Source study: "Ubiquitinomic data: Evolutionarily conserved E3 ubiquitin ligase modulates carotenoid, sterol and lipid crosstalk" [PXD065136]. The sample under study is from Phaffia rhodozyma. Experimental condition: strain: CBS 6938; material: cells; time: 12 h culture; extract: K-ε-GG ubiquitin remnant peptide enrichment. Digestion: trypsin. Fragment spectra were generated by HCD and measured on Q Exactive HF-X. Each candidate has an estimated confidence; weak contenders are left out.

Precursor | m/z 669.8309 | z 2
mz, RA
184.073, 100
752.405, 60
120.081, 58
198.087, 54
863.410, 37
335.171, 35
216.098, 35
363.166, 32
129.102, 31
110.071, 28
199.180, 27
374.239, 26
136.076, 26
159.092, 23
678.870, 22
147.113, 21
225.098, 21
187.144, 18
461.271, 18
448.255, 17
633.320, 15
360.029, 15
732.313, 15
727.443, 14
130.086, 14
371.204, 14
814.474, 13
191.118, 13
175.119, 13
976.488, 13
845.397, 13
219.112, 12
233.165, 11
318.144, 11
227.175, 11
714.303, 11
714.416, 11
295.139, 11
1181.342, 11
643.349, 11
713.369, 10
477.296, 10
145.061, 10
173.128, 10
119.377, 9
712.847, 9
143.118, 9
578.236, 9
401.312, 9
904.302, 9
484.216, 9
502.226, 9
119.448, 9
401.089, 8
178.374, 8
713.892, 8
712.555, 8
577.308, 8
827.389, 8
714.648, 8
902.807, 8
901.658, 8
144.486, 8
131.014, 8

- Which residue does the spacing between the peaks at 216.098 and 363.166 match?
  The peaks are 147.068 apart, matching phenylalanine (F) with residue mass 147.068.

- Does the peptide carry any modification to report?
  Yes, this peptide carries a diglycine remnant of ubiquitin on K11.

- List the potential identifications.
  {"GSAFITEGDSK[GG]L": "99%"}

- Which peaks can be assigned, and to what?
  120.081 -> imm. F, 145.061 -> b2, 198.087 -> b3-H2O, 216.098 -> b3, 335.171 -> a4, 363.166 -> b4, 374.239 -> y2, 461.271 -> y3, 502.226 -> int. GDSK[GG], 633.320 -> y5, 845.397 -> y7-H2O, 863.410 -> y7, 976.488 -> y8